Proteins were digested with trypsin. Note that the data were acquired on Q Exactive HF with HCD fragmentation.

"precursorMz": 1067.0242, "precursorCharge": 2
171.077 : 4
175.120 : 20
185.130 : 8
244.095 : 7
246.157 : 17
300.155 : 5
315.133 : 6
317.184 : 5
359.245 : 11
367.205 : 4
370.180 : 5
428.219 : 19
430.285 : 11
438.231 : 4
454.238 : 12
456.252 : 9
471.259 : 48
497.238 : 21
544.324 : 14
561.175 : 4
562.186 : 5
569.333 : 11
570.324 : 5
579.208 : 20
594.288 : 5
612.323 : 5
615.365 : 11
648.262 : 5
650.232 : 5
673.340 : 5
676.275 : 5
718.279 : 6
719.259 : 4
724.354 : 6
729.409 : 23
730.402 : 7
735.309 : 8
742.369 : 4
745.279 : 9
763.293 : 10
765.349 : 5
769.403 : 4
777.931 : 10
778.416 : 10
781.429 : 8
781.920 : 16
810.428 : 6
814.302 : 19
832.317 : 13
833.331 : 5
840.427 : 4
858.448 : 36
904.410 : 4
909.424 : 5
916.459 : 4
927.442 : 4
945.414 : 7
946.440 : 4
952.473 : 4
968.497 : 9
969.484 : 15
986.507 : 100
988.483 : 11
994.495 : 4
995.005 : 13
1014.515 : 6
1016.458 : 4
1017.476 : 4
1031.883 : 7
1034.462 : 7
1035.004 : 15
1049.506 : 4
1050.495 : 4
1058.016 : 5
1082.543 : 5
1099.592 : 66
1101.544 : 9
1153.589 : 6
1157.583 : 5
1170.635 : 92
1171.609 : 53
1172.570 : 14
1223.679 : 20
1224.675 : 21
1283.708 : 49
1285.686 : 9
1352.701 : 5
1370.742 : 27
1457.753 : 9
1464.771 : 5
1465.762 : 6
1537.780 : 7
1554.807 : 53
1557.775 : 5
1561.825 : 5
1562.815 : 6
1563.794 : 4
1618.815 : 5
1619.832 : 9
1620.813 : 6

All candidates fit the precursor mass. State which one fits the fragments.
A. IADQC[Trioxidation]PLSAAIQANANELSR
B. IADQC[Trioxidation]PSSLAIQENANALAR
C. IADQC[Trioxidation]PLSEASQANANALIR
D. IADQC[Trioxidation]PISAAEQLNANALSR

B: IADQC[Trioxidation]PSSLAIQENANALAR. b and y ion matches: 8 for A, 22 for B, 8 for C and 8 for D.

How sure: probable
Ions assigned: y1 at 175.120, b2 at 185.130, int DQ at 244.095, y2 at 246.157, b3 at 300.155, int ADQ at 315.133, y3 at 359.245, b4 at 428.219, y4 at 430.285, int PSSLA at 456.252, y5 at 544.324, b5-NH3 at 562.186, int PSSLAI at 569.333, b5 at 579.208, y6 at 615.365, b6 at 676.275, y7 at 729.409, b7-H2O at 745.279, b7 at 763.293, y15-NH3 2+ at 769.403, y15 2+ at 777.931, b8-H2O at 832.317, y8-H2O at 840.427, y8 at 858.448, b9-H2O at 945.414, y9-H2O at 968.497, y9-NH3 at 969.484, y9 at 986.507, b10-H2O at 1016.458, b10 at 1034.462, prec-H2O 2+ at 1058.016, y10-NH3 at 1082.543, y10 at 1099.592, y11-NH3 at 1153.589, y11 at 1170.635, y12 at 1283.708, y13-H2O at 1352.701, y13 at 1370.742, y14 at 1457.753, y15-NH3 at 1537.780, y15 at 1554.807